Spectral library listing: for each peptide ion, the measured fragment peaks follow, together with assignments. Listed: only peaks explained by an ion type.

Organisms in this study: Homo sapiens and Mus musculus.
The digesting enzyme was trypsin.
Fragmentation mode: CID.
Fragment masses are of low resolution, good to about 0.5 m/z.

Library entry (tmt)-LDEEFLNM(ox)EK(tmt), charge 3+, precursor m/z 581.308
326.67 19 y3^2+
376.15 64 y1
377.12 14 y1 iso1
383.81 62 y4^2+
440.15 16 y5^2+ or b2-H2O
487.28 9 y2-H2O
488.97 47 b6^2+
505.26 56 y2
545.73 18 b7^2+
619.44 100 b8^2+
652.24 26 y3
653.40 7 y3 iso1
684.29 21 b9^2+
716.40 18 b4
749.33 16 y4-NH3
766.39 26 y4
863.39 50 b5
864.32 15 b5 iso1
976.48 37 b6
977.62 14 b6 iso1
1090.52 11 b7
Assignment confidence: very high, 99%